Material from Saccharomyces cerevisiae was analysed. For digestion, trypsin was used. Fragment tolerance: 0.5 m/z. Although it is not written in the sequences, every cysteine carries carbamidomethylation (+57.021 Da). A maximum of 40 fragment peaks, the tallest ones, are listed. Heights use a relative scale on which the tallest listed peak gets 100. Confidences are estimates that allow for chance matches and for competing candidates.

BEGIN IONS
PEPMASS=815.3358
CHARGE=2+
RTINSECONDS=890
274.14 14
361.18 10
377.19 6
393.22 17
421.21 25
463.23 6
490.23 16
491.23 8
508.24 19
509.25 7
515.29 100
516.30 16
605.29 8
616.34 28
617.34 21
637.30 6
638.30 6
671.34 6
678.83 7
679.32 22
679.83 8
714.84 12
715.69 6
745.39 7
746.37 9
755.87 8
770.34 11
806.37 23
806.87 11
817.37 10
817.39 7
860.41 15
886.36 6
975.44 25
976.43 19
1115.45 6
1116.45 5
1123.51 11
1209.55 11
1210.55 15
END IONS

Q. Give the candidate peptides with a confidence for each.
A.
#1 SDAFSFDDETPQDR [confident]

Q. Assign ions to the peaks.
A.
| m/z | ion |
|---|---|
| 274.14 | b3+ |
| 393.22 | a4+ |
| 421.21 | b4+ |
| 490.23 | b5-H2O+ |
| 508.24 | b5+ |
| 509.25 | b5+ isotope |
| 515.29 | y4+ |
| 516.30 | y4+ isotope |
| 605.29 | y10++ |
| 616.34 | y5+ |
| 637.30 | b6-H2O+ |
| 638.30 | b6-NH3+ |
| 678.83 | y11++ |
| 745.39 | y6+ |
| 770.34 | b7+ |
| 806.37 | precursor-H2O++ |
| 860.41 | y7+ |
| 975.44 | y8+ |
| 976.43 | y8+ isotope |
| 1115.45 | b10+ |
| 1116.45 | b10+ isotope |
| 1209.55 | y10+ |

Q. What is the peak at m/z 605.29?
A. That peak, m/z 605.29, is y10++: the last 10 residues (SFDDETPQDR), charge 2+.

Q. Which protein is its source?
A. V-type proton ATPase subunit a, Golgi isoform (STV1, P37296), residues 198 to 211.

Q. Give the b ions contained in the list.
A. b3, b4, b5, b7 and b10.

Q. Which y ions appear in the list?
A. y4, y5, y6, y7, y8, y10 and y11.